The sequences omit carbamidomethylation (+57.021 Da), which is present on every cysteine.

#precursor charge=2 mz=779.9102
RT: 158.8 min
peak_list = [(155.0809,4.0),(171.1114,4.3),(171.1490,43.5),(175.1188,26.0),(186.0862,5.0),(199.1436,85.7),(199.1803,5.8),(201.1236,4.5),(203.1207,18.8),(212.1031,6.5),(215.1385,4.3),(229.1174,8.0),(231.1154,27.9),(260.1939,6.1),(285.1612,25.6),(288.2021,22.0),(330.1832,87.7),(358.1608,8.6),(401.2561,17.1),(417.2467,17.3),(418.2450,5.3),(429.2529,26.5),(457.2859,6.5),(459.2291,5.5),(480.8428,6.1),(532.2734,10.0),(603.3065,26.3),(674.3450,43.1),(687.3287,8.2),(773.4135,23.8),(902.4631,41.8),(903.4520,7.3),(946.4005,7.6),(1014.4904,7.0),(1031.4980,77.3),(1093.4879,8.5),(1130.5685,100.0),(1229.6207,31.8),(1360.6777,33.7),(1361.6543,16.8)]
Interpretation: VVMVVEEVAADELR (almost certain, 99%)
PTMs: none; Theoretical neutral mass: 1557.8072 Da; Precursor mass error: -0.9 ppm; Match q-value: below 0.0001; Taxon: Pseudomonas aeruginosa; Observed mass: 1557.806 Da; Residues whose order the peaks leave open: none
Fragment annotation: 171.11 -> internal-VA, 171.15 -> a2+, 175.12 -> y1+, 199.14 -> b2+, 201.12 -> internal-VE-CO, 203.12 -> internal-VM-CO, 229.12 -> internal-VE, 231.12 -> internal-VM, 288.20 -> y2+, 330.18 -> b3+, 358.16 -> internal-VEE, 401.26 -> a4+, 417.25 -> y3+, 429.25 -> b4+, 459.23 -> internal-MVVE, 532.27 -> y4+, 603.31 -> y5+, 674.35 -> y6+, 773.41 -> y7+, 902.46 -> y8+, 1031.50 -> y9+, 1130.57 -> y10+, 1229.62 -> y11+, 1360.68 -> y12+

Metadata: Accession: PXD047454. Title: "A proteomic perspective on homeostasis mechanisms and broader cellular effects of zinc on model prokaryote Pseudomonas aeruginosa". The biological source of the sample is Pseudomonas aeruginosa PAO1. Conditions of this sample: material: cells; medium: M9 minimal medium; time: 16 h (mid-log phase). The digesting enzyme was trypsin. MS/MS acquired on Q Exactive.